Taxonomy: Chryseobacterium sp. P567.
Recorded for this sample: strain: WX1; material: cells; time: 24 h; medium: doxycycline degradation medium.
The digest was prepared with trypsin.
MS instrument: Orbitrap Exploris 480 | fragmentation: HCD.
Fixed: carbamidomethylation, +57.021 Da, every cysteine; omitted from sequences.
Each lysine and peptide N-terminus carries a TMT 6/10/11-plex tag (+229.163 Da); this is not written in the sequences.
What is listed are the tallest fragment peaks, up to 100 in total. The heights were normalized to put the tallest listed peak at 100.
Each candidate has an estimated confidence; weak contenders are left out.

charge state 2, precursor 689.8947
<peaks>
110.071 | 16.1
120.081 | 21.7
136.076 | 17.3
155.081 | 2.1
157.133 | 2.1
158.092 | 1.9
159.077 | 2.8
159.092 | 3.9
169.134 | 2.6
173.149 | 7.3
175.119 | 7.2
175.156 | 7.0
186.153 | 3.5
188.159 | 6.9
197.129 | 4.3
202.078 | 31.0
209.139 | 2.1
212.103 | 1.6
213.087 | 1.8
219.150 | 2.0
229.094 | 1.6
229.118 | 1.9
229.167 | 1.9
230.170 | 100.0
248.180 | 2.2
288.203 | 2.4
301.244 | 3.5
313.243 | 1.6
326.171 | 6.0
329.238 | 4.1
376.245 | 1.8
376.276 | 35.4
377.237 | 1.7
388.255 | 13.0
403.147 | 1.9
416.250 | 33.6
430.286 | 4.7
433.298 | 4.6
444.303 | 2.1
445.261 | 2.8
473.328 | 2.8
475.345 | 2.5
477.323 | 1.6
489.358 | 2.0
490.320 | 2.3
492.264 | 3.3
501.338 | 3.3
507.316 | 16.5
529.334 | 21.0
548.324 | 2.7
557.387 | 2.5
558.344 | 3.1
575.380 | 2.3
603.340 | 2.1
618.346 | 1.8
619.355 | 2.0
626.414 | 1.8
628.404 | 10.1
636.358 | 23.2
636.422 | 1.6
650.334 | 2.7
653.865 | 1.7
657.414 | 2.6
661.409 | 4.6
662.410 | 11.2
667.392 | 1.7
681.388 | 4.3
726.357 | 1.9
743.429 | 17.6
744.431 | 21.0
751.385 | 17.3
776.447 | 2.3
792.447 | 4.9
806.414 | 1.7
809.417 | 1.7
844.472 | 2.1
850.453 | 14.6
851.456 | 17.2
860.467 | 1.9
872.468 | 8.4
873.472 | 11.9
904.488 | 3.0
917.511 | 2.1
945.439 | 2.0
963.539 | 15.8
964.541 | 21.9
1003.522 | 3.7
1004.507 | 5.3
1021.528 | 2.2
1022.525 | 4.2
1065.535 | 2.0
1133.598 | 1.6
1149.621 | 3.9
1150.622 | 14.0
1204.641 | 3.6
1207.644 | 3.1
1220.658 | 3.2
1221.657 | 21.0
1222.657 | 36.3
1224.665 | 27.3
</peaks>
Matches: {"WLVDEMK": 0.50, "WIVDEMK": 0.50}
The sequence fits with Ile and with Leu.
Observed mass: 1377.775 Da
Annotation, taking the likeliest candidate: 159.09 [Imm-W] | 230.17 [whole tag] | 376.28 [y1] | 388.26 [a1] | 416.25 [b1] | 501.34 [a2] | 507.32 [y2] | 529.33 [b2] | 618.35 [y3-H2O] | 628.40 [b3] | 636.36 [y3] | 743.43 [b4] | 751.39 [y4] | 844.47 [a5] | 850.45 [y5] | 872.47 [b5] | 963.54 [y6]